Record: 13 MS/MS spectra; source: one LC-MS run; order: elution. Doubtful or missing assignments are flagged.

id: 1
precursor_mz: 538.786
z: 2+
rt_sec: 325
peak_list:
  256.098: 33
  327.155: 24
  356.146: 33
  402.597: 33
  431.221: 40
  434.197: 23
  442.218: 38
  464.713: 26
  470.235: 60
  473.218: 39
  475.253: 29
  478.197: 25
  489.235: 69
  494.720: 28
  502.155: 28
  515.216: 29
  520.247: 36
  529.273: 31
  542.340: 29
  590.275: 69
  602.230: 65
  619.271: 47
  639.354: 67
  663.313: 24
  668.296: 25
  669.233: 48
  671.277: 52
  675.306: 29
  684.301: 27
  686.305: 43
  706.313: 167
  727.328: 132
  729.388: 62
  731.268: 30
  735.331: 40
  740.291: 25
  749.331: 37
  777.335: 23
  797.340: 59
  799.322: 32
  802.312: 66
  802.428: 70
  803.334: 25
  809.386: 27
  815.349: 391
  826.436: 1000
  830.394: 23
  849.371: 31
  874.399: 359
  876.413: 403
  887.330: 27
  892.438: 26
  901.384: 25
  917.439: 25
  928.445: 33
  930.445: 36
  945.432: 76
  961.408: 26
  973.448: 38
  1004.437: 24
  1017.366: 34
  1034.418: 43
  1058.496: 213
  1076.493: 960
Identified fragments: nothing assigned
Peptide call: unknown
Observed mass: 1075.557 Da

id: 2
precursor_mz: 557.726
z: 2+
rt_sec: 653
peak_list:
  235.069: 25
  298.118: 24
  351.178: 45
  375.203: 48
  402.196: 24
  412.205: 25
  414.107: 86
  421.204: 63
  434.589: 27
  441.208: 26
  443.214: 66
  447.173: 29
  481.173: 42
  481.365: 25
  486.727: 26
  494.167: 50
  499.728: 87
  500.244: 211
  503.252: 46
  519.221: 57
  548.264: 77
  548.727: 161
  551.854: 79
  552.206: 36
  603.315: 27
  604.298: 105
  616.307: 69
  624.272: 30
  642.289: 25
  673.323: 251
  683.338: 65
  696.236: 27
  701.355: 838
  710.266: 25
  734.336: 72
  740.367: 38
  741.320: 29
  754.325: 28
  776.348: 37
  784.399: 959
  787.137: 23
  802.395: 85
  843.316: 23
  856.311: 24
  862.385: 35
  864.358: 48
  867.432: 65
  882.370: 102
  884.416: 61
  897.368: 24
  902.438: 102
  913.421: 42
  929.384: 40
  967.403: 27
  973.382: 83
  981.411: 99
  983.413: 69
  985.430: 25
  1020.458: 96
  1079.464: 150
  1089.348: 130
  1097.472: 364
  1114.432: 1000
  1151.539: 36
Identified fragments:
351.178  y6++
375.203  y3
414.107  b3
443.214  y8-H3PO4++
503.252  y4
548.727  parent-H2O++
604.298  y5
642.289  b6-H3PO4
683.338  y6-H2O
701.355  y6
784.399  y7-H3PO4
864.358  y7-H2O
882.370  y7
983.413  y8
Peptide call: MTT(+79.97)PTQEAR
How sure: 0.95
Explained intensity: 39%
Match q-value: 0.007
From protein: Uncharacterized protein (PDIGIT_LOCUS15512, A0A9W4XZE3)
Taxon: Periconia digitata
Observed mass: 1113.437 Da

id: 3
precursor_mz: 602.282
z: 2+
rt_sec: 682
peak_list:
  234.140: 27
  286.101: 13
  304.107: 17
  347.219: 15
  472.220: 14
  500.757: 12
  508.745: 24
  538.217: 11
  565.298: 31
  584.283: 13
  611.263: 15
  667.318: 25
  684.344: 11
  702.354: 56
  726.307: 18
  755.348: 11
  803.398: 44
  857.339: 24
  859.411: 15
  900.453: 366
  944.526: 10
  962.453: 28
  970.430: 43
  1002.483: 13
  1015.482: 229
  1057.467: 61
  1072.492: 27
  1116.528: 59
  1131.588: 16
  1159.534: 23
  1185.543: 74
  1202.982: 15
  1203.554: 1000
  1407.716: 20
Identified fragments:
234.140  y2
286.101  b3-H2O
304.107  b3
565.298  y5
667.318  PTHSML internal
684.344  y6-H2O
702.354  y6
726.307  b7
803.398  y7
857.339  b8
900.453  y8
970.430  b9
1015.482  y9
1057.467  b10
1116.528  y10
1203.554  parent
Peptide call: STDPTHSMLSK
How sure: 0.99
Explained intensity: 85%
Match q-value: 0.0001
Observed mass: 1202.549 Da

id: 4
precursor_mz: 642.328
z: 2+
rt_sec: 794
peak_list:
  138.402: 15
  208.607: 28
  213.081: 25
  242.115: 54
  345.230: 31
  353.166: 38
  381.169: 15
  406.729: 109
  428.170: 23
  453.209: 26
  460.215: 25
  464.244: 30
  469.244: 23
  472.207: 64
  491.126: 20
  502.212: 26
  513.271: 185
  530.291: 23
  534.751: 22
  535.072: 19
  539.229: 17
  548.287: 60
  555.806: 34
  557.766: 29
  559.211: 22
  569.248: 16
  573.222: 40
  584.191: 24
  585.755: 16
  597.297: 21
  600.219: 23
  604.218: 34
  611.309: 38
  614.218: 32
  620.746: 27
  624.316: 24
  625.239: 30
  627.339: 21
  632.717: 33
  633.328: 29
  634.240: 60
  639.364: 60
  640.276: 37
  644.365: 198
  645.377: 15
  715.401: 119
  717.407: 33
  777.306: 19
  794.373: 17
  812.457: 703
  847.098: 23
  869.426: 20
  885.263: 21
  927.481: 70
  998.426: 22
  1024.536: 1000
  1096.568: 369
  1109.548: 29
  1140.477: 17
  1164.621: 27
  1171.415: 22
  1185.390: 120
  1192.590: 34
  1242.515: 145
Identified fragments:
242.115  b3-H2O
406.729  y8++
464.244  y9++
472.207  b5
530.291  y5-NH3
548.287  y11++
569.248  b6
627.339  y6-NH3
633.328  parent-H2O++
640.276  b7
644.365  y6
715.401  y7
812.457  y8
927.481  y9
1024.536  y10
1109.548  b12
Peptide call: TSAPDPAPTTVAR
How sure: 0.99
Explained intensity: 56%
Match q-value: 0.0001
From protein: Eukaryotic translation initiation factor 5B (PDIGIT_LOCUS7114, A0A9W4UDN3)
Taxon: Periconia digitata
Observed mass: 1282.641 Da

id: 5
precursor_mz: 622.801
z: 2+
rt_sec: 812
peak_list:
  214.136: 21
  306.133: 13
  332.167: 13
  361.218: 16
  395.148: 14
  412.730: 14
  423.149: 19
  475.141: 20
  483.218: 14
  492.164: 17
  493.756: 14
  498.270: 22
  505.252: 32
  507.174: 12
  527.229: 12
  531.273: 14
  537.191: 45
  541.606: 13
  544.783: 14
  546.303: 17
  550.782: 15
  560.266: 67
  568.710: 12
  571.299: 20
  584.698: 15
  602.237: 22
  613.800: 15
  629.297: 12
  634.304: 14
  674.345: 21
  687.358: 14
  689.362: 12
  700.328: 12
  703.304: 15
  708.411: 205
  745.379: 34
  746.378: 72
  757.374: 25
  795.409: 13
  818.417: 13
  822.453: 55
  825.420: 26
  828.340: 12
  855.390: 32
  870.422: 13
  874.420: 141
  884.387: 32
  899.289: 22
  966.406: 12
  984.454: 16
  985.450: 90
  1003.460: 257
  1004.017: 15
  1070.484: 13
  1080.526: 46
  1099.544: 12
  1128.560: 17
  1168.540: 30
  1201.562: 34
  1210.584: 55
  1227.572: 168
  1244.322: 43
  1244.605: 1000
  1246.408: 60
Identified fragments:
361.218  y3
423.149  b4
527.229  b10-NH3++
537.191  b5
613.800  parent-H2O++
708.411  y6
822.453  y7
884.387  b8
1070.484  b10
Peptide call: SGDYNPIHVSR
How sure: 0.85
Explained intensity: 13%
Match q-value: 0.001
From protein: Fatty acid synthase subunit beta (PDIGIT_LOCUS13349, A0A9W4UNV6)
Taxon: Periconia digitata
Observed mass: 1243.587 Da

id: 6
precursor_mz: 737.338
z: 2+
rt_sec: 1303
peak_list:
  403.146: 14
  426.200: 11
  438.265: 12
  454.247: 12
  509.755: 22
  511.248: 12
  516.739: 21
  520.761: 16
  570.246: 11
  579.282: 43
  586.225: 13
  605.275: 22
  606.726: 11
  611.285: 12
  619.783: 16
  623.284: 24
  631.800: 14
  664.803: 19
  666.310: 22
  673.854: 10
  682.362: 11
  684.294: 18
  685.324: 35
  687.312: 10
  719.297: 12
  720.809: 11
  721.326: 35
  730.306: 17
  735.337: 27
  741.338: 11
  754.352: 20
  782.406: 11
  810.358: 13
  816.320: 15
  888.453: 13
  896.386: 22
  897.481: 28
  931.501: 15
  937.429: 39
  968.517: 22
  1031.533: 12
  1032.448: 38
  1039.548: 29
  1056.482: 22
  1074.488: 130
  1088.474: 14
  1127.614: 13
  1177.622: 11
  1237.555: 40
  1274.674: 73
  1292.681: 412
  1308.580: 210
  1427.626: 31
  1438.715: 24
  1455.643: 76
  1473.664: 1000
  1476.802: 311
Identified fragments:
579.282  b5
623.284  y11++
666.310  b6
721.326  y6
735.337  b7-H2O
937.429  b9
1032.448  y9
1056.482  b10-H2O
1074.488  b10
1237.555  b11
1308.580  b12
1473.664  parent
Peptide call: DINVHSSPSHYAF
How sure: 0.99
Explained intensity: 51%
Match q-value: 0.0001
From protein: SAC domain-containing protein (PDIGIT_LOCUS9223, A0A9W4UJP4)
Taxon: Periconia digitata
Observed mass: 1472.661 Da

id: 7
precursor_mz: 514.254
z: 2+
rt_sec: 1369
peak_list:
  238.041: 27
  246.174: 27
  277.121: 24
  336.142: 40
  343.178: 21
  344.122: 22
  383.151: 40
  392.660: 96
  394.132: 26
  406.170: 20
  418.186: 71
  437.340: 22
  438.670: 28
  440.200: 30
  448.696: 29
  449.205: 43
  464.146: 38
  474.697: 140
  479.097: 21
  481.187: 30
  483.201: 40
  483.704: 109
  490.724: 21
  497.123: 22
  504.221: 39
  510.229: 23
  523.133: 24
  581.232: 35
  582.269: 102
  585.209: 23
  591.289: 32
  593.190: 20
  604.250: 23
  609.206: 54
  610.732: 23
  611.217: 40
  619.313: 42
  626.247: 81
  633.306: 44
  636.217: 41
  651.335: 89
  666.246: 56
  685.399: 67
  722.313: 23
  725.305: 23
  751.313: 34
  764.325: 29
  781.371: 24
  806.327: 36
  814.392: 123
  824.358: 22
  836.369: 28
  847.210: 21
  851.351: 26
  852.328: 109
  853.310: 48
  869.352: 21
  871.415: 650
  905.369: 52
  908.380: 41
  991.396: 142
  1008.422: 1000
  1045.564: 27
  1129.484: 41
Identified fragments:
449.205  VGYE internal
651.335  y5
764.325  b7-H2O
814.392  y6
871.415  y7
Peptide call: GVGYEFEVK
How sure: 0.60
Observed mass: 1026.493 Da

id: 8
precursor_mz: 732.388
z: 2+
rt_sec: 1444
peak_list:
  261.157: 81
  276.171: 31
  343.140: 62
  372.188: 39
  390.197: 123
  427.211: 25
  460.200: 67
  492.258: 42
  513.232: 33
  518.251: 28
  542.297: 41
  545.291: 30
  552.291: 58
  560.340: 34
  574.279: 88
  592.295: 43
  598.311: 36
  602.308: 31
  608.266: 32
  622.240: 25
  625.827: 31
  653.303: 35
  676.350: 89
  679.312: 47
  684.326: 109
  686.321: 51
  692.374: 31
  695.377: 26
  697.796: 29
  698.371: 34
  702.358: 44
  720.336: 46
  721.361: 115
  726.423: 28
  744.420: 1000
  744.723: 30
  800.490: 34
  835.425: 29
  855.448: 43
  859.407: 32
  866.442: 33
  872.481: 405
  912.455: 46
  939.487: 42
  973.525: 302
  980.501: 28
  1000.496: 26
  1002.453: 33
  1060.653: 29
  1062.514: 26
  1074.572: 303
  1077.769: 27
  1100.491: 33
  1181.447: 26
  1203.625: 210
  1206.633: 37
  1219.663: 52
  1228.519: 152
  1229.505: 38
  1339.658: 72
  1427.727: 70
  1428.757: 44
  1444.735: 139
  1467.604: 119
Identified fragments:
261.157  b2
372.188  b3-H2O
390.197  b3
460.200  ETTQ internal
560.340  y6
574.279  b5-H2O
592.295  b5
602.308  y12++
702.358  b6-H2O
726.423  y8-H2O
744.420  y8
855.448  y9-NH3
872.481  y9
973.525  y10
1074.572  y11
1203.625  y12
Peptide call: LFETTQPSTLAAGK
How sure: 0.90
Explained intensity: 55%
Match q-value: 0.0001
From protein: DUF1000-domain-containing protein (PDIGIT_LOCUS14650, A0A9W4UR37)
Taxon: Periconia digitata
Observed mass: 1462.761 Da

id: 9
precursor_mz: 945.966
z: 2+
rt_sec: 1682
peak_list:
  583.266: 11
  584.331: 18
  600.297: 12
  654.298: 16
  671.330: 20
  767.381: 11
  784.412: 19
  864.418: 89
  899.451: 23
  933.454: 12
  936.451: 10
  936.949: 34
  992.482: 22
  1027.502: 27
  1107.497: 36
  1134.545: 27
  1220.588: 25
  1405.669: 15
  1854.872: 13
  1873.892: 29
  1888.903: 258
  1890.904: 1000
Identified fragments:
583.266  b6-NH3
600.297  b6
654.298  b7-NH3
671.330  b7
767.381  y8
784.412  b8
864.418  y9
899.451  b9
936.949  parent-H2O++
992.482  y10
1027.502  b10
1107.497  y11
1220.588  y12
1890.904  parent
Peptide call: LGSDNLALDQPGGSEPIAH
How sure: 0.90
Explained intensity: 78%
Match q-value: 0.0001
From protein: NADH-ubiquinone oxidoreductase 78 kDa subunit, mitochondrial (PDIGIT_LOCUS3980, A0A9W4XGM6)
Taxon: Periconia digitata
Observed mass: 1889.917 Da

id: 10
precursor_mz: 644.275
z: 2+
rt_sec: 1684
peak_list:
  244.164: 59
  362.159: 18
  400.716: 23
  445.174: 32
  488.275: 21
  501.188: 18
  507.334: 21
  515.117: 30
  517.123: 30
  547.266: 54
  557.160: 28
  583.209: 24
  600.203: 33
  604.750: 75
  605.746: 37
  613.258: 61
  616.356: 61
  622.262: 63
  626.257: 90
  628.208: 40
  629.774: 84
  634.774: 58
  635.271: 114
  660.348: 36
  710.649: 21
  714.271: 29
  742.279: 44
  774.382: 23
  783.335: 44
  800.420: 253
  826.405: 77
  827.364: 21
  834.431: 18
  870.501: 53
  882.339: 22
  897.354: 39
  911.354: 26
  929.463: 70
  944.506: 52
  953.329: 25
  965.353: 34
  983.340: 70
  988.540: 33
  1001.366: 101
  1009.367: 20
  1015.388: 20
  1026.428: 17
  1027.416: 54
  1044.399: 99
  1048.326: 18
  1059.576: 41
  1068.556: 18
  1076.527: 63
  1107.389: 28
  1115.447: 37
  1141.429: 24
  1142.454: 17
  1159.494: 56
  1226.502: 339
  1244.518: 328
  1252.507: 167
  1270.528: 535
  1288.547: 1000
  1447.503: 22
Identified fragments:
244.164  y2
515.117  b4
547.266  y5
635.271  parent-H2O++
660.348  y6
911.354  b8-H2O
1044.399  b9
1141.429  b10
1142.454  y10-NH3
1159.494  y10
Peptide call: QAFDLITSDPK plus an iron(III) ion in place of three protons (+52.911 Da), site not determined
How sure: 0.30
Observed mass: 1286.535 Da

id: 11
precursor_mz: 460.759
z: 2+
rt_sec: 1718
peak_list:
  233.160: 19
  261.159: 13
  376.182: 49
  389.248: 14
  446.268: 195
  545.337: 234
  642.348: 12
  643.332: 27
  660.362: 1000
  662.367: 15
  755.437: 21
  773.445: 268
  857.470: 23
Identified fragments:
233.160  a2
261.159  b2
376.182  b3
389.248  y3
446.268  y4
545.337  y5
642.348  y6-H2O
643.332  y6-NH3
660.362  y6
755.437  y7-H2O
773.445  y7
Peptide call: FLDVGLTR
How sure: 0.99
Explained intensity: 98%
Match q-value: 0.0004
From protein: Large ribosomal subunit protein uL18 C-terminal eukaryotes domain-containing protein (PDIGIT_LOCUS5438, A0A9W4UAL3)
Taxon: Periconia digitata
Observed mass: 919.503 Da

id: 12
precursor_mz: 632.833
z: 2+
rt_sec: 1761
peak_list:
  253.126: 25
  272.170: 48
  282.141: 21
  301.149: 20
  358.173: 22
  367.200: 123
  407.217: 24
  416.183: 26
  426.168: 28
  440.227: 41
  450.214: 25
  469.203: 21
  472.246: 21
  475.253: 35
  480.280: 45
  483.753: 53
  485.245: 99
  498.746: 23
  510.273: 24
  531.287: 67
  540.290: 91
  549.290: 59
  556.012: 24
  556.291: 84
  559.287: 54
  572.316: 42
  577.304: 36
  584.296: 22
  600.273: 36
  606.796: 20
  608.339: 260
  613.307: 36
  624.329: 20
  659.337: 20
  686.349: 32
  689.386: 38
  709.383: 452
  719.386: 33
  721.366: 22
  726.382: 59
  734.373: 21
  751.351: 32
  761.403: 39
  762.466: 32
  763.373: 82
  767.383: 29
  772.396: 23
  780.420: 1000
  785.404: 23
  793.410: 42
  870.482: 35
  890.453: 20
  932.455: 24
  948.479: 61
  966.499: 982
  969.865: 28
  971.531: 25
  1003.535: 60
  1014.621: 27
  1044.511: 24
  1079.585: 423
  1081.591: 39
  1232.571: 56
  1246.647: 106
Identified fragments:
282.141  b3-NH3
301.149  ATGA internal
367.200  y3
480.280  y4
483.753  y9++
485.245  b4
531.287  y10-H2O++
540.290  y10++
556.291  b5
608.339  y6
624.329  parent-NH3++
709.383  y7
767.383  b8-H2O
780.420  y8
948.479  y9-H2O
966.499  y9
1044.511  b10-NH3
1079.585  y10
Peptide call: GQLWATGALYGK
How sure: 0.99
Explained intensity: 71%
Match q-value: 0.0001
From protein: Flavodoxin-like domain-containing protein (PDIGIT_LOCUS4620, A0A9W4U8N4)
Taxon: Periconia digitata
Observed mass: 1263.651 Da

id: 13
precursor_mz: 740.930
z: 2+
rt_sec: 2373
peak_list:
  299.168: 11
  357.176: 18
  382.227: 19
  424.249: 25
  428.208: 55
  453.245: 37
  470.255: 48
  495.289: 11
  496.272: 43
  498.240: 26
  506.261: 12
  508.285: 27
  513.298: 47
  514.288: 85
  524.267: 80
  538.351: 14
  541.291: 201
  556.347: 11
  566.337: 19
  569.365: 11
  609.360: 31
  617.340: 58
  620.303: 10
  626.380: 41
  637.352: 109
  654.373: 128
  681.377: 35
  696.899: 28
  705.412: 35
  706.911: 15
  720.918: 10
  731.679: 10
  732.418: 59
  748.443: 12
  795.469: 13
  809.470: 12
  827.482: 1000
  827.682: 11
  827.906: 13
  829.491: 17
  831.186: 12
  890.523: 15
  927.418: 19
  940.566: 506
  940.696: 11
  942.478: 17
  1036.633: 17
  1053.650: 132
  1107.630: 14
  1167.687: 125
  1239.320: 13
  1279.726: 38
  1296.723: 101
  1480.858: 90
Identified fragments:
428.208  b4
470.255  LENL internal
513.298  a5
524.267  b5-NH3
541.291  b5
617.340  y5
626.380  a6
637.352  b6-NH3
654.373  b6
681.377  PLELID internal
696.899  y12-NH3++
705.412  y12++
732.418  parent-NH3++
809.470  y7-H2O
827.482  y7
940.566  y8
1036.633  y9-NH3
1053.650  y9
1167.687  y10
1279.726  y11-NH3
1296.723  y11
Peptide call: ALENLLPLELIDK
How sure: 0.99
Explained intensity: 80%
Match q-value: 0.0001
From protein: Sm domain-containing protein (PDIGIT_LOCUS14756, A0A9W4XZ74)
Taxon: Periconia digitata
Observed mass: 1479.845 Da

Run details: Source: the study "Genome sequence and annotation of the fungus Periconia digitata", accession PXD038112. Sample: Periconia digitata. Sample conditions: strain: Y3 (CNCM I-4278); material: mycelium. Proteins were proteolysed with trypsin. The instrument was timsTOF Pro.